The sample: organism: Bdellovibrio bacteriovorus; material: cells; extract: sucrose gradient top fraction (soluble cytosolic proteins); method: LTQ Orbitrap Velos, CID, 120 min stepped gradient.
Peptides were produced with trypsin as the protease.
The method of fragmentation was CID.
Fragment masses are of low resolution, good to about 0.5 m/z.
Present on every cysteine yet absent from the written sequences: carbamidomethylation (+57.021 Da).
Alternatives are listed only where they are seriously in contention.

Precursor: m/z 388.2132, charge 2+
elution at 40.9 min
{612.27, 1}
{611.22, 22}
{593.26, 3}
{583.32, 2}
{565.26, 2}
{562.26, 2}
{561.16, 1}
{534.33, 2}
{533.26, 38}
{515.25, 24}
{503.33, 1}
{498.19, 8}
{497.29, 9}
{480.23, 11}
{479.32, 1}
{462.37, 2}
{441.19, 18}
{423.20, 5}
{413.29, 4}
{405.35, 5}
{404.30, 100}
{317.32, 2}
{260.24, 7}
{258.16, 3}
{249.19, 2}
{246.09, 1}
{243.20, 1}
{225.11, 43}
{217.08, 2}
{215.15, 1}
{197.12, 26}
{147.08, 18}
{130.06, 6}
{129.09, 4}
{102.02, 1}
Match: ELESGLK
Est. probability: 99%
Formula: C33H58N8O13; Theoretical neutral mass: 774.4123 Da; Matched intensity: 76%; Backbone bonds with an ion: 5 of 6; Neutral mass: 774.412 Da; Residues the ladder does not order: E1-L2
Peak assignments:
{612.27, 1} b6-H2O isotope
{611.22, 22} b6-H2O
{593.26, 3} unknown
{583.32, 2} unknown
{565.26, 2} unknown
{562.26, 2} unknown
{561.16, 1} unknown
{534.33, 2} y5 isotope
{533.26, 38} y5
{515.25, 24} y5-H2O
{503.33, 1} unknown
{498.19, 8} unknown
{497.29, 9} unknown
{480.23, 11} unknown
{479.32, 1} unknown
{462.37, 2} unknown
{441.19, 18} b4-H2O
{423.20, 5} unknown
{413.29, 4} unknown
{405.35, 5} y4 isotope
{404.30, 100} y4
{317.32, 2} y3
{260.24, 7} y2
{258.16, 3} unknown
{249.19, 2} unknown
{246.09, 1} unknown
{243.20, 1} unknown
{225.11, 43} b2-H2O
{217.08, 2} unknown
{215.15, 1} unknown
{197.12, 26} unknown
{147.08, 18} y1
{130.06, 6} y1-NH3
{129.09, 4} y1-H2O
{102.02, 1} unknown